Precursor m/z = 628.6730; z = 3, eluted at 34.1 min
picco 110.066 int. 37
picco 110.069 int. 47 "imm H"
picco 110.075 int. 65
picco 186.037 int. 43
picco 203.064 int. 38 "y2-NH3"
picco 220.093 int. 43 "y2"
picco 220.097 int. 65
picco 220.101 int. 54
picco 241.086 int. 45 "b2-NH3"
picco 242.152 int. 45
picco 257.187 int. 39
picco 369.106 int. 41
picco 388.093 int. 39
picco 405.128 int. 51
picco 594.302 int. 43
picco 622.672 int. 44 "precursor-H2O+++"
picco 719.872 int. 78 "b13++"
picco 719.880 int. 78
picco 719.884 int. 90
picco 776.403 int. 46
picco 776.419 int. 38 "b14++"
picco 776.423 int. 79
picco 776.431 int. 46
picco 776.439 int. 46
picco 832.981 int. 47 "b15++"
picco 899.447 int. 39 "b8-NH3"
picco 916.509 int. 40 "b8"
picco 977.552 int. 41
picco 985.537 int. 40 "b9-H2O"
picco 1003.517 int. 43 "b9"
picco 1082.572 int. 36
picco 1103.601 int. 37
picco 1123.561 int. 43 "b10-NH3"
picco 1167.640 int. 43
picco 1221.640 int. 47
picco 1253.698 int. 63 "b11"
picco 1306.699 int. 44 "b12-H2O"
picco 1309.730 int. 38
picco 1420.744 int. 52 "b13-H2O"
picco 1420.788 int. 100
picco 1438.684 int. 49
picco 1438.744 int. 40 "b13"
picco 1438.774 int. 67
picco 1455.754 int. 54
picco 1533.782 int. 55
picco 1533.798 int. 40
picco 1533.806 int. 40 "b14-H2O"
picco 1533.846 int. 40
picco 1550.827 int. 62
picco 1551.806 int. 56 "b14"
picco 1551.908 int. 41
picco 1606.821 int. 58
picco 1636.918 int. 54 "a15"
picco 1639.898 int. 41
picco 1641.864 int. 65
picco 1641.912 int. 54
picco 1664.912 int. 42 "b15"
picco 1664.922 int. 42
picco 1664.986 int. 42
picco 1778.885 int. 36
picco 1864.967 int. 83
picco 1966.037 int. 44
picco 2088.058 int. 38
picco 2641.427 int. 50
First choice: EQVKNFVASHIANILNS, very likely, 90%
Calculated mass: 1882.9901 Da | Precursor error: +3.7 ppm | Matched intensity: 31% | Bonds covered: 6 of 16 | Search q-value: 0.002 | Protein: Apolipoprotein B-100 (APOB, P04114) | Taxon: Homo sapiens | Observed mass: 1882.997 Da

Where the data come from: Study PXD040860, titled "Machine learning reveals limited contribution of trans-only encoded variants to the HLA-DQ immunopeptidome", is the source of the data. organism=Homo sapiens. Experimental condition: run type: fraction series; strain: IHW09043; material: HLA-homozygous B lymphoblastoid cells; medium: RPMI with 15% fetal bovine serum and sodium pyruvate; extract: HLA-DQ-bound peptides (SPVL3 antibody affinity eluate); fraction: RP-HPLC fraction 25. The peptides were analyzed without enzymatic digestion. MS/MS acquired on TripleTOF 5600.